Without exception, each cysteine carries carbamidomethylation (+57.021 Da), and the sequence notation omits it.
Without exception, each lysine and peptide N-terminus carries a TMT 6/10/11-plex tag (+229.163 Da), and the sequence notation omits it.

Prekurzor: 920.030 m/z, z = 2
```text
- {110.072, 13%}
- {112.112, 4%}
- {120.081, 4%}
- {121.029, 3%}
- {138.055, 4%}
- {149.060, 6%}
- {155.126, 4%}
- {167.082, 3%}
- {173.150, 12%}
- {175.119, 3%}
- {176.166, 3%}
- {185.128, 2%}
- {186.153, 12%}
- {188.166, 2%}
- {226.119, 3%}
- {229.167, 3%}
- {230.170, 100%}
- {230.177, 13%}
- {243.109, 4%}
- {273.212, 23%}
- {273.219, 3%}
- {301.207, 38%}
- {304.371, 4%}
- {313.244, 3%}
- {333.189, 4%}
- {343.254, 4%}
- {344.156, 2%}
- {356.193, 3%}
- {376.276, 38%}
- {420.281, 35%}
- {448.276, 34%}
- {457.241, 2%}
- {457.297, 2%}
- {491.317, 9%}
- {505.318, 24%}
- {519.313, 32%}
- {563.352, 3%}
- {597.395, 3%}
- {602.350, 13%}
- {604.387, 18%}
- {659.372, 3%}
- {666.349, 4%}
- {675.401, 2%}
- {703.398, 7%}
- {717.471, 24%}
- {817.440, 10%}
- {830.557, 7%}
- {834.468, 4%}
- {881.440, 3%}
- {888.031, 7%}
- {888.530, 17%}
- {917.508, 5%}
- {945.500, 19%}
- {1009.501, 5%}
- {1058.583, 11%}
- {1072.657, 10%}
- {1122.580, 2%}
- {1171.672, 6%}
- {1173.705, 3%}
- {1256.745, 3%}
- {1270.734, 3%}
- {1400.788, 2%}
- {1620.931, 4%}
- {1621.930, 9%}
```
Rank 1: AFAM[Oxidation]TNQILVEK
Conf.: very strong
Alternative assignments: nothing close
Mods: oxidation on M4; Elemental formula: C77[13C]8H141N17[15N]2O23S; Calculated mass: 1838.0378 Da; Matched intensity: 76%; Backbone bonds with an ion: 11 of 11; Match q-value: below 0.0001; Organism: Homo sapiens; Stretches of unproven order: none
Peak annotations: 120.081: imm(F), 230.170: tag ion, 243.109: internal-NQ, 273.212: a1, 301.207: b1, 344.156: internal-TNQ, 356.193: internal-NQI, 376.276: y1, 420.281: a2, 448.276: b2, 457.241: internal-TNQI, 491.317: a3, 505.318: y2, 519.313: b3, 602.350: b4-CH4SO, 604.387: y3, 666.349: b4, 703.398: b5-CH4SO, 717.471: y4, 817.440: b6-CH4SO, 830.557: y5, 881.440: b6, 888.031: prec-CH4SO++, 945.500: b7-CH4SO, 1009.501: b7, 1058.583: b8-CH4SO, 1072.657: y7, 1122.580: b8, 1171.672: b9-CH4SO, 1173.705: y8, 1256.745: y9-CH4SO, 1270.734: b10-CH4SO

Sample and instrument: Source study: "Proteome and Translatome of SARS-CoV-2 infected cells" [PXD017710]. Sample organism: Homo sapiens. Proteolysis: trypsin. Fragment spectra were generated by HCD and measured on Q Exactive HF.